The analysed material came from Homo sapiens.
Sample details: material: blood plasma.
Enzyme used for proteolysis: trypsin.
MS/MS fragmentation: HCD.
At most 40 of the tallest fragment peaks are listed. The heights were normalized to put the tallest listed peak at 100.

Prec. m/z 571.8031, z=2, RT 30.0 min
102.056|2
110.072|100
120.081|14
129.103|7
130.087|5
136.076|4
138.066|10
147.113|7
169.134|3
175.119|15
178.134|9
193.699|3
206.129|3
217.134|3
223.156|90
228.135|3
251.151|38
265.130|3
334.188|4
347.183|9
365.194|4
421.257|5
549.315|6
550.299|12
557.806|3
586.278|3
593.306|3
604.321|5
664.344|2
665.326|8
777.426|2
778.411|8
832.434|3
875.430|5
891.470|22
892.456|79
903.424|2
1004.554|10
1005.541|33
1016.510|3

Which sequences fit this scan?
1. HINIDQ[+0.9840]FVR: 99%

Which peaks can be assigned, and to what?
110.07 (Imm-H), 120.08 (Imm-F), 175.12 (y1+), 223.16 (a2+), 228.14 (int. IN), 251.15 (b2+), 347.18 (b3-H2O+), 365.19 (b3+), 421.26 (y3+), 550.30 (y4+), 593.31 (b5+), 665.33 (y5+), 778.41 (y6+), 875.43 (y7-NH3+), 892.46 (y7+), 1005.54 (y8+)